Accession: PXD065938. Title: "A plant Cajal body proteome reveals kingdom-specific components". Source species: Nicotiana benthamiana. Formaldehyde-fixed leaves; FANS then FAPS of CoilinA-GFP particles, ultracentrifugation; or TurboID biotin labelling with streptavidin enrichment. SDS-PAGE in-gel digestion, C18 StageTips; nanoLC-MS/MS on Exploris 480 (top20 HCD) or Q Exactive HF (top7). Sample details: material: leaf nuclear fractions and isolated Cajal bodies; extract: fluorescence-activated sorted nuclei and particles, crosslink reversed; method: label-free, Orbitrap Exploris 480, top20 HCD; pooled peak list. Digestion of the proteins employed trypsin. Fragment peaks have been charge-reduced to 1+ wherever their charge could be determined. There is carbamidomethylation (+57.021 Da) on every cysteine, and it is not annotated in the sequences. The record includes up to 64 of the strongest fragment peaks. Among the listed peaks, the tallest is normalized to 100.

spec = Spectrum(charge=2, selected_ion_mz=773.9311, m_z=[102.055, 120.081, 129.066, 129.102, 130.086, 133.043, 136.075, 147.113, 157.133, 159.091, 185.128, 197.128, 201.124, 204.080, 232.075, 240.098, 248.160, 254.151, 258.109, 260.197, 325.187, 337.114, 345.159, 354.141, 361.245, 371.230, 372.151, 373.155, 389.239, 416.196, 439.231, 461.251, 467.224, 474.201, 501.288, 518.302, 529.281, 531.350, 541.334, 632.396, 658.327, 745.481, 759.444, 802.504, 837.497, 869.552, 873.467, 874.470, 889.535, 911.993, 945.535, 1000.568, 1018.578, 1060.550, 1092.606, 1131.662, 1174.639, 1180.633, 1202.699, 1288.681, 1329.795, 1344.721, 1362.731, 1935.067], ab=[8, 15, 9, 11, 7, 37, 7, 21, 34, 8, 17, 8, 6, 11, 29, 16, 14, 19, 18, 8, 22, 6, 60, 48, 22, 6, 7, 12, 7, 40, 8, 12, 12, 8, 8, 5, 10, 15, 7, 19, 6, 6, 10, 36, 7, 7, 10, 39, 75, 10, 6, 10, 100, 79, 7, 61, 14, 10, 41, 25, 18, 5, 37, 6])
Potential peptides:
- AICALESGLTGILTK - 0.99
PTMs: only the fixed ones
Theoretical neutral mass: 1545.8436 Da
Mass error: +2.6 ppm
Measured neutral mass: 1545.848 Da
Annotation: 102.055 = E immonium; 129.102 = y1-H2O; 130.086 = y1-NH3; 133.043 = C(cam) immonium; 147.113 = y1; 157.133 = a2; 185.128 = b2; 204.080 = internal CA-CO; 232.075 = internal CA; 248.160 = y2; 345.159 = b3; 361.245 = y3; 416.196 = b4; 474.201 = internal CALE; 501.288 = a5; 529.281 = b5; 531.350 = y5; 632.396 = y6; 658.327 = b6; 745.481 = y7; 802.504 = y8; 889.535 = y9; 1000.568 = y10-H2O; 1018.578 = y10; 1131.662 = y11; 1202.699 = y12; 1344.721 = y13-H2O; 1362.731 = y13